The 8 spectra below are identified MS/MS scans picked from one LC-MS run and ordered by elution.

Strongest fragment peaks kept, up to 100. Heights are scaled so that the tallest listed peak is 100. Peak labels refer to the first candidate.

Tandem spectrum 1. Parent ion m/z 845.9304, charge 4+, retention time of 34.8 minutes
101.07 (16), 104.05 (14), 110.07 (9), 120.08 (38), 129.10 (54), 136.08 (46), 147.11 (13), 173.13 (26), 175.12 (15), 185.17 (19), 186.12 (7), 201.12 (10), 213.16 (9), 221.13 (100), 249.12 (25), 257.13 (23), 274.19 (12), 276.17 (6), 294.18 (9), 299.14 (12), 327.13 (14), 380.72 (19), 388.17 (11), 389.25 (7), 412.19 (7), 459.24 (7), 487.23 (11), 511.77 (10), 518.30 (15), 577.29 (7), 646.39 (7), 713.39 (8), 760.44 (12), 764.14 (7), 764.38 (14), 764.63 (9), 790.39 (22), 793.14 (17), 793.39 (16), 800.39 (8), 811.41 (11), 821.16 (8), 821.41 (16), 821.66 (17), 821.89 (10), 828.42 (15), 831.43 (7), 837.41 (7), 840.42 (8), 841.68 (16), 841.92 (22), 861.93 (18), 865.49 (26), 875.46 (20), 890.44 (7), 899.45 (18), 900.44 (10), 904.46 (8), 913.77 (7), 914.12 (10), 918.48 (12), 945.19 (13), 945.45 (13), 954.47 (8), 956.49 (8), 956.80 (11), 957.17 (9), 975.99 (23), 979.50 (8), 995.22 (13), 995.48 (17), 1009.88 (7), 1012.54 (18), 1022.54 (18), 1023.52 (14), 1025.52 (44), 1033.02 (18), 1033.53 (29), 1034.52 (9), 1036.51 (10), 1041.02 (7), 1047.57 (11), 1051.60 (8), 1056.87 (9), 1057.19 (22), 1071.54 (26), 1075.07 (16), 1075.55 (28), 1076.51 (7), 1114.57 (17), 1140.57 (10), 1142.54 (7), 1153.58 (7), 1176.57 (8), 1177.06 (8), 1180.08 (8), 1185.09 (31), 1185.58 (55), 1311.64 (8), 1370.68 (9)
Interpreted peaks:
175.12	y1 +R
276.17	y2 +T
389.25	y3 +L
518.30	y4 +E
646.39	y5 +K
760.44	y6 +N
380.72	y6^2
875.46	y7 +D
1022.54	y8 +F
511.77	y8^2
1153.58	y9 +M
577.29	y9^2
1185.09	y19^2
790.39	y19^3
956.49	y24^3
764.14	y26^4 +GE
1056.87	y27^3 +D
821.16	y28^4 +L
213.16	b2 +VL
713.39	b7
828.42	b8 +D
899.45	b9 +A
1012.54	b10 +I
1033.02	b19^2
1114.57	b20^2 +Y
1180.08	b21^2 +M
186.12	y3-H2O^2
1176.57	y19-NH3^2
185.17	a2
841.68	p-NH3^4
104.05	M immonium
120.08	F immonium
136.08	Y immonium
821.41	y28^4 13C
821.66	y28^4 13C2
841.92	p-NH3^4 13C
1033.53	b19^2 13C
Interpretation: VLDGEKADAIPIIERADEEYMFDNKELTR
Confidence in the match: 0.99
Mods: none
Protein: histidine kinase (DVU_3022, Q726T4)
Protein positions: 297-325
Residues whose order the peaks leave open: G4-E5, K6-A7, P11-E19

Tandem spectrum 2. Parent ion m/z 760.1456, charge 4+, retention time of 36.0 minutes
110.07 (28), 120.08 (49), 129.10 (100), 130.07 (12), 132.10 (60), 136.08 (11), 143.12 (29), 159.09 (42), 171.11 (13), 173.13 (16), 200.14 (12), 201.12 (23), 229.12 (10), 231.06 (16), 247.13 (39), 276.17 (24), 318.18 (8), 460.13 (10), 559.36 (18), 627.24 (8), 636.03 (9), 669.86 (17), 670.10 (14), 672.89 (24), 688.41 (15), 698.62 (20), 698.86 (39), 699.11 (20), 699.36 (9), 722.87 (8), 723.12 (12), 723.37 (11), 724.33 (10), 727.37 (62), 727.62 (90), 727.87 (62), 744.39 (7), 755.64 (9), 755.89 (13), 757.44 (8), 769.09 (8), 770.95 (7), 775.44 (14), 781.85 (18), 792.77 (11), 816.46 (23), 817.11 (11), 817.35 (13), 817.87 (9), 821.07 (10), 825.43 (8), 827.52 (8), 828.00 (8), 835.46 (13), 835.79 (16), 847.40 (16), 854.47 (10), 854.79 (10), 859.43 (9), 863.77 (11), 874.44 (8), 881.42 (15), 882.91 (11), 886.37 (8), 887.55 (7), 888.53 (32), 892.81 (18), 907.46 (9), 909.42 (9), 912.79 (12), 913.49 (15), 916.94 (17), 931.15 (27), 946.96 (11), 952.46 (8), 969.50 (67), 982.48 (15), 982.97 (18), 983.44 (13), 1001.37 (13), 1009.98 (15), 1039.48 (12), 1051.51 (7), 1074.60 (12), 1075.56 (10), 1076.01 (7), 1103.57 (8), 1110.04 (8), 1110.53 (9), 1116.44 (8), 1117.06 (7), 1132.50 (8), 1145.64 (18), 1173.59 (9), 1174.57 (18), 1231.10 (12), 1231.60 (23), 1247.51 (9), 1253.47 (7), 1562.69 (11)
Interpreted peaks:
132.10	y1 +L
247.13	y2 +D
1132.50	y12
1247.51	y13 +D
847.40	y17^2
882.91	y18^2 +A
946.96	y19^2 +K
982.48	y20^2 +A
907.46	y26^3
171.11	b2 +GL
318.18	b3 +F
559.36	b5 +KL
688.41	b6 +E
775.44	b7 +S
888.53	b8 +L
1074.60	b9 +W
1145.64	b10 +A
672.89	b12^2 +KA
770.95	b14^2 +PV
636.03	b17^3 +LHD
769.09	b21^3
792.77	b22^3 +A
816.46	b23^3 +A
835.46	b24^3 +G
854.47	b25^3 +G
892.81	b26^3 +D
931.15	b27^3 +D
969.50	b28^3 +D
229.12	y2-H2O
1231.10	y24-H2O^2
1231.60	y24-NH3^2
757.44	b7-H2O
143.12	a2
755.64	p-H2O^4
755.89	p-NH3^4
173.13	int SL-CO
200.14	int AK
201.12	int SL
231.06	int DD
276.17	int FK
110.07	H immonium
120.08	F immonium
159.09	W immonium
Interpretation: GLFKLESLWAKAPVLHDGRGEAAGGDDDL
Confidence in the match: 0.99
Mods: none
Protein: Ribosomal silencing factor RsfS (rsfS, Q72BL7)
Protein positions: 106-134
Residues whose order the peaks leave open: G1-L2, K4-L5, P13-V14, L15-H16, G18-E21

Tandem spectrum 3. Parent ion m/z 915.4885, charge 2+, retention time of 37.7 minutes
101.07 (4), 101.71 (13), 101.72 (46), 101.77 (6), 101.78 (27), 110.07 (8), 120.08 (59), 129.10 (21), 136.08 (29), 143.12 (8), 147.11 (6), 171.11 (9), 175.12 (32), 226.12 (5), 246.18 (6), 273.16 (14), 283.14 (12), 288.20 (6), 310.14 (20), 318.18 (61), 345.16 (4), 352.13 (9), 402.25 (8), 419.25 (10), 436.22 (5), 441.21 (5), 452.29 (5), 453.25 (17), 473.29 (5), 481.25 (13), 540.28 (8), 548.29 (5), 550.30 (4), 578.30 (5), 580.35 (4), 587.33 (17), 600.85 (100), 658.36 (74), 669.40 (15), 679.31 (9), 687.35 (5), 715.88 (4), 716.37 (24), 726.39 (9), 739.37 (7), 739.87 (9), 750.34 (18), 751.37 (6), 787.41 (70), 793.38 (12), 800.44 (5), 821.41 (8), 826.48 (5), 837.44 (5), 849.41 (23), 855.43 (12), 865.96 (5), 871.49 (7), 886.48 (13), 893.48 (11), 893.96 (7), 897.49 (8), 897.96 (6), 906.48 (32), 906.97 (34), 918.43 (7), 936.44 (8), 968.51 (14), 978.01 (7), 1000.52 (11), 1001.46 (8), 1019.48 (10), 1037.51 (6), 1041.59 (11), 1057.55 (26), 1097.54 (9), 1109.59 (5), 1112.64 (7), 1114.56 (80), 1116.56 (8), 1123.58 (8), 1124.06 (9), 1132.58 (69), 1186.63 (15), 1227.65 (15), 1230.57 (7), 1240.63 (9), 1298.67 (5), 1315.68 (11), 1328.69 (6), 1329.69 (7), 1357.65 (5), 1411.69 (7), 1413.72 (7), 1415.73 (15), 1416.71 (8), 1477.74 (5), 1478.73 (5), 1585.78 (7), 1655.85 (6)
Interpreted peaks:
175.12	y1 +R
419.25	y3 +LM
548.29	y4 +E
600.85	y11^2
658.36	y12^2 +D
715.88	y13^2 +D
837.44	y16^2 +TAA
865.96	y17^2 +G
1655.85	b17
871.49	y7-NH3
1041.59	y9-NH3
1413.72	y13-NH3
129.10	a2
906.48	p-H2O^2
906.97	p-NH3^2
Interpretation: VGTAADDAAGLAIRELMR
Confidence in the match: 0.90
Mods: none
Protein: Flagellin (DVU_2444, Q729A8)
Protein positions: 38-55
Residues whose order the peaks leave open: T3-A5, A8-R14, L16-M17
Another precursor seems to contribute: GLFYPPDPGSQAVSTLGGNVAENAGGLR (3+, m/z 915.46): b2 171.11, y2 288.20, b3 318.18, y4 402.25, y5 473.29, b4 481.25, b5 578.30, y6 587.33, y7 716.37, y8 787.41, y9 886.48, y10 1000.52, y11 1057.55, y12 1114.56, y13 1227.65, y14 1328.69, y15 1415.73

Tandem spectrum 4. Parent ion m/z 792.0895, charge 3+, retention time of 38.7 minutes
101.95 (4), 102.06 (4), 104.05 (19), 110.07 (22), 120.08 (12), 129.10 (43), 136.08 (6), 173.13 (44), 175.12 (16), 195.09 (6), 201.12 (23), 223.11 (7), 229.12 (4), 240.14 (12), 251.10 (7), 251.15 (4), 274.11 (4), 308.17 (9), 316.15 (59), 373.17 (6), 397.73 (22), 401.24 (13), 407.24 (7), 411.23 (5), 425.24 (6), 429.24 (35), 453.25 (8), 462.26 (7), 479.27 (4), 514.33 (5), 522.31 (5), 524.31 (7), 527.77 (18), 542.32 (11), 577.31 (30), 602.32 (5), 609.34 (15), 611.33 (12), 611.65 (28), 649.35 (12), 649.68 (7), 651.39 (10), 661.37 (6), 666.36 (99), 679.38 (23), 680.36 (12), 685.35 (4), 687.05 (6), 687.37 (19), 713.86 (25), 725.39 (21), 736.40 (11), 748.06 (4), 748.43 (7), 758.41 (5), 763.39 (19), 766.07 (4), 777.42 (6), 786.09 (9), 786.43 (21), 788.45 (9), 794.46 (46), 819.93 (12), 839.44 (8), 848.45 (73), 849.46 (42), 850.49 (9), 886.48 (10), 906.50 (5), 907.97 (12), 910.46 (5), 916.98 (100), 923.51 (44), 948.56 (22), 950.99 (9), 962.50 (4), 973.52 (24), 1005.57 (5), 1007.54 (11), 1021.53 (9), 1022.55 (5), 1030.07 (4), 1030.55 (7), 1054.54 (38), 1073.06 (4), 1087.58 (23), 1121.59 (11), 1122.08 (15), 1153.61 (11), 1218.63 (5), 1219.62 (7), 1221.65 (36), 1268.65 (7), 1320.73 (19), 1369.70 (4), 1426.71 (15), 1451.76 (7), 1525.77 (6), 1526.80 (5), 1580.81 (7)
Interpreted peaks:
175.12	y1 +R
522.31	y4 +SFL
609.34	y5 +S
666.36	y6 +G
794.46	y7 +K
397.73	y7^2
923.51	y8 +E
462.26	y8^2
1054.54	y9 +M
527.77	y9^2
1153.61	y10 +V
577.31	y10^2
1268.65	y11 +D
1369.70	y12 +T
685.35	y12^2
1426.71	y13 +G
713.86	y13^2
1525.77	y14 +V
763.39	y14^2
819.93	y15^2 +L
848.45	y16^2 +G
916.98	y17^2 +H
973.52	y18^2 +L
1030.07	y19^2 +L
687.05	y19^3
1087.58	y20^2 +D
725.39	y20^3
758.41	y21^3 +V
201.12	b2 +TV
316.15	b3 +D
429.24	b4 +L
542.32	b5 +L
679.38	b6 +H
736.40	b7 +G
425.24	b8^2 +L
948.56	b9 +V
1005.57	b10 +G
1221.65	b12 +TD
611.33	b12^2
1320.73	b13 +V
1451.76	b14 +M
1580.81	b15 +E
777.42	y7-NH3
453.25	y8-H2O^2
839.44	y16-H2O^2
907.97	y17-H2O^2
411.23	b4-H2O
524.31	b5-H2O
661.37	b6-H2O
602.32	b12-H2O^2
173.13	a2
401.24	a4
514.33	a5
651.39	a6
786.09	p-H2O^3
786.43	p-NH3^3
195.09	int HG
229.12	int DL
251.15	int LH
274.11	int GTD
308.17	int LHG
373.17	int VGTD
407.24	int HGLV
479.27	int DLLH
102.06	E immonium
104.05	M immonium
110.07	H immonium
120.08	F immonium
Interpretation: TVDLLHGLVGTDVMEKGSSFLR
Confidence in the match: 0.99
Mods: none
Protein: D-lactate dehydrogenase (cytochrome) (DVU_0253, Q72FG1)
Protein positions: 655-676
Residues whose order the peaks leave open: S19-L21

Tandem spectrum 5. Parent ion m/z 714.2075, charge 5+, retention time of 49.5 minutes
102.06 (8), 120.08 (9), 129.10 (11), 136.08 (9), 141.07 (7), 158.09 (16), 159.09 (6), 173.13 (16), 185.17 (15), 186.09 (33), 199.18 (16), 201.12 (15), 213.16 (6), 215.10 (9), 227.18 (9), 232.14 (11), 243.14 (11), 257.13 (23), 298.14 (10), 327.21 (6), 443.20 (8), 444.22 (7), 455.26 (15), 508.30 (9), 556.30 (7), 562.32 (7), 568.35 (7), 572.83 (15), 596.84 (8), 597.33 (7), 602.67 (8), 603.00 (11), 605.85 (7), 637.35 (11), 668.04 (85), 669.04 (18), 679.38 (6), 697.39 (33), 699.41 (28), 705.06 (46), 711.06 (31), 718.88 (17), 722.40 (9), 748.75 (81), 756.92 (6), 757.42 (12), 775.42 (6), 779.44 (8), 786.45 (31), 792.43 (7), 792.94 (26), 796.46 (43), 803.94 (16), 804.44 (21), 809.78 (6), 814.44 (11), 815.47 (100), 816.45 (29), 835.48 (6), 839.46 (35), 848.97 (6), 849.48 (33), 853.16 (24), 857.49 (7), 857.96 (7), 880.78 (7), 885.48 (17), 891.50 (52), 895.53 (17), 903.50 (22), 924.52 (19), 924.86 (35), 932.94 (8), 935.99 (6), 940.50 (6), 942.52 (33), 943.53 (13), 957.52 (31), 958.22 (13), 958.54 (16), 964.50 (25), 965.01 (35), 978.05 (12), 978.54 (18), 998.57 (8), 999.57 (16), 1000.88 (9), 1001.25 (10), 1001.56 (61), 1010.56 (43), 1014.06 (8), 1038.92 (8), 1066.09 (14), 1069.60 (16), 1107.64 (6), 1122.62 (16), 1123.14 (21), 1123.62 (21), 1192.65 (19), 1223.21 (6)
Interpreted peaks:
232.14	y2 +GR
508.30	y9^2
572.83	y10^2 +E
637.35	y11^2 +E
718.88	y12^2 +Y
775.42	y13^2 +L
803.94	y14^2 +G
839.46	y15^2 +A
903.50	y16^2 +K
602.67	y16^3
1001.56	y18^2 +PV
668.04	y18^3
1066.09	y19^2 +E
711.06	y19^3
1122.62	y20^2 +L
748.75	y20^3
786.45	y21^3 +I
815.47	y22^3 +S
853.16	y23^3 +L
891.50	y24^3 +D
924.52	y25^3 +V
327.21	b4
455.26	b5 +Q
568.35	b6 +L
697.39	b7 +E
796.46	b8 +V
895.53	b9 +V
1010.56	b10 +D
1069.60	b30^3
158.09	y1-NH3
885.48	y8-NH3
998.57	y9-NH3
679.38	b7-H2O
779.44	b8-NH3
1192.65	b12-H2O
129.10	a2
173.13	int LS-CO
186.09	int GQ
199.18	int IL-CO
201.12	int LS
215.10	int VD
227.18	int IL
243.14	int LE
102.06	E immonium
136.08	Y immonium
603.00	y16^3 13C
804.44	y14^2 13C
924.86	y25^3 13C
Interpretation: VGIGQLEVVDLSILEPVKAGLYEEITRVKGEGR
Confidence in the match: 0.99
Mods: none
Protein: inorganic diphosphatase (ppaC, Q72BJ9)
Protein positions: 212-244
Residues whose order the peaks leave open: V1-G4, P16-V17, I25-G30, G32-R33

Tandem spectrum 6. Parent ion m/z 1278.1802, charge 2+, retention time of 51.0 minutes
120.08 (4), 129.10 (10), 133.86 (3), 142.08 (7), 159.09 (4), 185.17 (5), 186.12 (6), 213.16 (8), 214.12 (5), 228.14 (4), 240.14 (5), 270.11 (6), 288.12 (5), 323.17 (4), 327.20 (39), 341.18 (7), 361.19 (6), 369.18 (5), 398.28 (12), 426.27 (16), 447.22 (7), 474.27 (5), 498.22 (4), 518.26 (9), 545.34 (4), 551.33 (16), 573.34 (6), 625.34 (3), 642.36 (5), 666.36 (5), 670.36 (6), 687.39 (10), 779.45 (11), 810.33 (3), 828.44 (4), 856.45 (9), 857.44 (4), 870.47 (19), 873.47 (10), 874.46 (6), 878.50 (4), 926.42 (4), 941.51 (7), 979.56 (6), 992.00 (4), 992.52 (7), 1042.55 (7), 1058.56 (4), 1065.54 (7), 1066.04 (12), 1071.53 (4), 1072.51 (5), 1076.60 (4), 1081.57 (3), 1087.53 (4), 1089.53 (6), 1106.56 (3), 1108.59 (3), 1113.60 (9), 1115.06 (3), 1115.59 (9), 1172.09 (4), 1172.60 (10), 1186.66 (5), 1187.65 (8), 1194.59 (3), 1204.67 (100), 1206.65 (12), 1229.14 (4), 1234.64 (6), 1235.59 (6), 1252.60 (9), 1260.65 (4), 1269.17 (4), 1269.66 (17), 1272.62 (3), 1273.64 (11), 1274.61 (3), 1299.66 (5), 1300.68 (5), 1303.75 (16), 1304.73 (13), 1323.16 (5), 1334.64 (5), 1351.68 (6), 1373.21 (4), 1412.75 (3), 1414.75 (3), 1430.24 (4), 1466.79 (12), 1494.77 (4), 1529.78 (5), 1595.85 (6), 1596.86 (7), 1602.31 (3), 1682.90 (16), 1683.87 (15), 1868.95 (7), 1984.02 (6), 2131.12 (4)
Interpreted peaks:
551.33	y4
666.36	y5 +D
779.45	y6 +L
878.50	y7 +V
979.56	y8 +T
1204.67	y10 +PQ
1303.75	y11 +V
1466.79	y12 +Y
1595.85	y13 +E
1682.90	y14 +S
1868.95	y15 +W
992.00	y16^2 +N
1065.54	y17^2 +F
1115.06	y18^2 +V
1172.09	y19^2 +N
213.16	b2 +VL
327.20	b3 +N
426.27	b4 +V
573.34	b5 +F
687.39	b6 +N
873.47	b7 +W
1089.53	b9 +SE
1252.60	b10 +Y
1351.68	b11 +V
129.10	y1-H2O
1186.66	y10-H2O
1187.65	y10-NH3
1106.56	y18-NH3^2
670.36	b6-NH3
856.45	b7-NH3
1071.53	b9-H2O
1072.51	b9-NH3
1235.59	b10-NH3
1334.64	b11-NH3
185.17	a2
398.28	a4
545.34	a5
1269.17	p-H2O^2
1269.66	p-NH3^2
186.12	int NV-CO
214.12	int NV
228.14	int LN
361.19	int NVF
474.27	int LNVF
120.08	F immonium
159.09	W immonium
1066.04	y17^2 13C
1172.60	y19^2 13C
1596.86	y13 13C
Interpretation: VLNVFNWSEYVPQTVLDRFTK
Confidence in the match: 0.99
Mods: none
Protein: Polyamine ABC transporter, periplasmic polyamine-binding protein (DVU_0095, Q72FW8)
Protein positions: 25-45
Residues whose order the peaks leave open: V1-L2, P12-Q13, R18-K21

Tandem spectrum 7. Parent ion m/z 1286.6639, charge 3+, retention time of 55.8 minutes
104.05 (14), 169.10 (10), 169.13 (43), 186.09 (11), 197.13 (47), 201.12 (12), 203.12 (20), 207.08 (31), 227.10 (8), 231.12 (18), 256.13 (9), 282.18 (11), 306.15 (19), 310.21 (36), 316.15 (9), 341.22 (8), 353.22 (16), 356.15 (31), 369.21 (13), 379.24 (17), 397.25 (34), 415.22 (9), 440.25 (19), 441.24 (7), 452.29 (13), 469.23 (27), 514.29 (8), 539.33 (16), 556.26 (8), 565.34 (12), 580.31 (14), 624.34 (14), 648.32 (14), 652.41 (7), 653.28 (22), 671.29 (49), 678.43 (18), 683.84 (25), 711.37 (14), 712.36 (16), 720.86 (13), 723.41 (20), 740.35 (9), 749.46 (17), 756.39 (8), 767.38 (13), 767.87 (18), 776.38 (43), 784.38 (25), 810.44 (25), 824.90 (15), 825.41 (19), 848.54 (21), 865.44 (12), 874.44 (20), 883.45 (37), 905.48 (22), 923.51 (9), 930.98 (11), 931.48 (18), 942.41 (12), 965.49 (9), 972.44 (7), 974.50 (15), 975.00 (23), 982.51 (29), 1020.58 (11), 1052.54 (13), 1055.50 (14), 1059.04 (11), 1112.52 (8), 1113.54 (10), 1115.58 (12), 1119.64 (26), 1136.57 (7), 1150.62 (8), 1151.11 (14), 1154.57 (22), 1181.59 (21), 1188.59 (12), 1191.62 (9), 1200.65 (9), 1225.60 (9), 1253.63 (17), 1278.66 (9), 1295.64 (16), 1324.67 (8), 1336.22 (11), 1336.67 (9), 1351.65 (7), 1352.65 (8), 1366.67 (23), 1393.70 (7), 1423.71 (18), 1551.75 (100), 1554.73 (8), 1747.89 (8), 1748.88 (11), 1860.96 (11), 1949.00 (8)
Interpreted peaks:
207.08	y2 +MG
306.15	y3 +V
1188.59	y11
201.12	b2 +TV
580.31	b5 +LEH
905.48	b8 +PEV
1052.54	b9 +F
1181.59	b10 +E
1295.64	b11 +N
648.32	b11^2
1366.67	b12 +A
683.84	b12^2
1423.71	b13 +G
712.36	b13^2
1551.75	b14 +Q
776.38	b14^2
824.90	b15^2 +P
1747.89	b16 +V
874.44	b16^2
1860.96	b17 +I
930.98	b17^2
974.50	b18^2 +S
1150.62	b22^2
767.38	b14-H2O^2
767.87	b14-NH3^2
865.44	b16-H2O^2
965.49	b18-H2O^2
1191.62	b23-NH3^2
256.13	int SPA
282.18	int PAI
310.21	int PVI
316.15	int ISD
341.22	int IAVG
353.22	int PAIA
356.15	int PEE
397.25	int PVIS
415.22	int SDLV
452.29	int PAIAV
469.23	int PEEI
556.26	int PEEIS
565.34	int PVISPA
671.29	int PEEISD
104.05	M immonium
825.41	b15^2 13C
931.48	b17^2 13C
975.00	b18^2 13C
1151.11	b22^2 13C
1748.88	b16 13C
Interpretation: TVLEHPEVFENAGQPVISPAIAVGDVPEEISDLVVMG
Confidence in the match: 0.90
Mods: none
Protein: Uncharacterized solute-binding protein MMP1652 (MMP1652, P61618)
Protein positions: 296-332
Residues whose order the peaks leave open: T1-V2, L3-H5, P6-V8, P19-A22, V23-V26, P27-V34, M36-G37

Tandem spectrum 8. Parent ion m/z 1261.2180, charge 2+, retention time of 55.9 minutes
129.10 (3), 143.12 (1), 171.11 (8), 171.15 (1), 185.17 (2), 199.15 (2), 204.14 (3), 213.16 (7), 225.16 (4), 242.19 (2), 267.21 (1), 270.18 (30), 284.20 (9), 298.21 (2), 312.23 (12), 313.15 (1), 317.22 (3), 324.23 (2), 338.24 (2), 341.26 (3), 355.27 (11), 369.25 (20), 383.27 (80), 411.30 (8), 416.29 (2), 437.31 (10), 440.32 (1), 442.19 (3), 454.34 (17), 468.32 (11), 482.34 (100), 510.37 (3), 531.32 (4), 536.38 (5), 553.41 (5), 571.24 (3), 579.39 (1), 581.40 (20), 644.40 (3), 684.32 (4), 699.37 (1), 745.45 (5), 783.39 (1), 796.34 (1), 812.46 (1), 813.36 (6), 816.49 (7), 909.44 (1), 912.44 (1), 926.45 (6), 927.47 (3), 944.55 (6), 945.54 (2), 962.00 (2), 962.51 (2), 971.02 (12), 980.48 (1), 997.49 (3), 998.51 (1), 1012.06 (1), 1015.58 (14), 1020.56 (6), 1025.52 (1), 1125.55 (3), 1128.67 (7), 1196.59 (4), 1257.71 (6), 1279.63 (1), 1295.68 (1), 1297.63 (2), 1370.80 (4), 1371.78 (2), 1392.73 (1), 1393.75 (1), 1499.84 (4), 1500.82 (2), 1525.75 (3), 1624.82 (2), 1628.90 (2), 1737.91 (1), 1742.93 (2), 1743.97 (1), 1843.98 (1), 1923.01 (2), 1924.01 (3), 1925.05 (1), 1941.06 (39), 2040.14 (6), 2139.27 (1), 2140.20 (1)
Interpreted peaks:
204.14	y2 +KG
317.22	y3 +L
416.29	y4 +V
531.32	y5 +D
644.40	y6 +L
745.45	y7 +T
816.49	y8 +A
944.55	y9 +Q
1015.58	y10 +A
1128.67	y11 +I
1257.71	y12 +E
1370.80	y13 +L
1499.84	y14 +E
1742.93	y16 +NE
1843.98	y17 +T
971.02	y18^2 +P
1020.56	y19^2 +V
171.11	b2 +VA
270.18	b3 +V
383.27	b4 +L
482.34	b5 +V
581.40	b6 +V
1923.01	y18-H2O
1924.01	y18-NH3
962.00	y18-H2O^2
962.51	y18-NH3^2
143.12	a2
242.19	a3
355.27	a4
454.34	a5
553.41	a6
171.15	int VV-CO
185.17	int VL-CO
199.15	int VV
213.16	int VL
284.20	int AVL
312.23	int VLV
313.15	int PTN
341.26	int VLK
411.30	int VLVV
442.19	int PTNE
571.24	int PTNEE
684.32	int PTNEEL
Interpretation: VAVLVVPTNEELEIAQATLDVLKG
Confidence in the match: 0.99
Mods: none
Protein: Acetate kinase (ackA, Q726S6)
Protein positions: 379-402
Residues whose order the peaks leave open: V1-A2, N9-E10, K23-G24

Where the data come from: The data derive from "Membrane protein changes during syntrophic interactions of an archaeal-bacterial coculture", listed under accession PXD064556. The study's record names Nitratidesulfovibrio vulgaris str. Hildenborough and Methanococcus maripaludis S2. Stationary-phase cells pelleted, washed, sonicated in Tris; 100 µg protein reduced, alkylated and trypsin-digested by protein aggregation capture; peptides analysed by EASY nanoLC1000 with Orbitrap Exploris 480 MS/MS, label-free. The proteins were cleaved with trypsin. Acquisition: HCD on Orbitrap Exploris 480.